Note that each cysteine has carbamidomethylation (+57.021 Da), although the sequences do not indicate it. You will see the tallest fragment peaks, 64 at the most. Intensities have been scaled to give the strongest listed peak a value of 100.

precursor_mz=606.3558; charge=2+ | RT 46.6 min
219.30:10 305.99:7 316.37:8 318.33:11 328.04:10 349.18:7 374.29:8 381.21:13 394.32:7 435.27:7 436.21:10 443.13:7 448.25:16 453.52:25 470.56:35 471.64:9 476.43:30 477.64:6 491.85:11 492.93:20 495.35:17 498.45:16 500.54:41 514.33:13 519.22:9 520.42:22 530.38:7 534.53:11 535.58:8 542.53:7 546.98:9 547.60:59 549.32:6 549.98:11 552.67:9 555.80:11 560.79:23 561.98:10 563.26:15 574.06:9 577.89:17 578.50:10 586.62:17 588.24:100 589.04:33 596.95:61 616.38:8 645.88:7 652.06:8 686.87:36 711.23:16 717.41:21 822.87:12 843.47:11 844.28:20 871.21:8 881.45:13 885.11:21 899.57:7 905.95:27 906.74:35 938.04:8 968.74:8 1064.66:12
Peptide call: RPMIVPVIMGV
Estimated probability: 0.90
PTMs: none
Calculated monoisotopic mass: 1210.6930 Da
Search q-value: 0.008
Source protein: Ribonuclease J (rnj, A0A2T5IRA8)
Location: 548-558
Precursor neutral mass: 1210.697 Da
Order not fixed by the main ion series: R1-I4, V5-I8, M9-V11
Peaks accounted for:
498.45	b4
596.95	precursor-H2O^2
906.74	b8

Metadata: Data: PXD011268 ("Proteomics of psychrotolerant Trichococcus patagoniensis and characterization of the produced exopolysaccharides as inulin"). The sample derives from Trichococcus patagoniensis. Conditions of this sample: strain: DSM 18806T; material: cells; treatment: growth at 30 °C; extract: French press lysate, in-gel tryptic digest; fraction: gel slice b. The sample was digested using trypsin. Tandem mass spectra were obtained on LTQ Orbitrap by means of CID fragmentation. MS2 resolution: low (0.5 m/z tolerance).